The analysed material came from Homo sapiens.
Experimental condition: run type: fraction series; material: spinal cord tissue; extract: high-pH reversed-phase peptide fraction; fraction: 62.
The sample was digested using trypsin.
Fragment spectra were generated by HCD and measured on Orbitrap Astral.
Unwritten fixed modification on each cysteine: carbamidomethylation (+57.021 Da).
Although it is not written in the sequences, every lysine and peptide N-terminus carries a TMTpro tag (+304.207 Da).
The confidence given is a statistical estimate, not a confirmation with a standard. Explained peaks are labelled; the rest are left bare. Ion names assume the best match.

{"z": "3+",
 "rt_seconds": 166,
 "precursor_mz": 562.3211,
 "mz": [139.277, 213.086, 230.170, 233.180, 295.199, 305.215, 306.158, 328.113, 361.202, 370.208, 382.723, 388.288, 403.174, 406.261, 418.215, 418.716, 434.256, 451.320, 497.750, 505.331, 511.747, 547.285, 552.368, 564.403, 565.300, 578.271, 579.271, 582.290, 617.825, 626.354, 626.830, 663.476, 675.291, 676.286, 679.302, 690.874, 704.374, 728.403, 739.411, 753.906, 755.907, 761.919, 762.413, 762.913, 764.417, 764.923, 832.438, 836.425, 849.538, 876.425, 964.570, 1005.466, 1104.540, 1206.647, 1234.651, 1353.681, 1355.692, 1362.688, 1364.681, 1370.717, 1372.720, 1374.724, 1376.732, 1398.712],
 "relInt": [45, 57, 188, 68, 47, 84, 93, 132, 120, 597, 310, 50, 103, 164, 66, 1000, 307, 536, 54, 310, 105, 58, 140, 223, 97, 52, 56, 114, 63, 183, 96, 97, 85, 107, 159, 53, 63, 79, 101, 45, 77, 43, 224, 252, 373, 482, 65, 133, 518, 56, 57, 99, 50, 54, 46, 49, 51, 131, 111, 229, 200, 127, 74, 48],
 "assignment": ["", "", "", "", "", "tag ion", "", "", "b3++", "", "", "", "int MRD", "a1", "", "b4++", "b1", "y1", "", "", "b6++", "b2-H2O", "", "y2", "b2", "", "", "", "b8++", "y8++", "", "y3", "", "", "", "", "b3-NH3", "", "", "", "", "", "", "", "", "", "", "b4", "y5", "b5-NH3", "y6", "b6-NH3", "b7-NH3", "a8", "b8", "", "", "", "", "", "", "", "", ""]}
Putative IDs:
#1 EMRDGEVIK - 99%
Molecular formula: C60[13C]14H127N15[15N]4O22S | Error: -3.6 ppm | Share of listed intensity explained: 43% | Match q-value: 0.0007 | Observed mass: 1683.941 Da | Cleavage: one end was not made by the enzyme | Residues the ladder does not order: G5-E6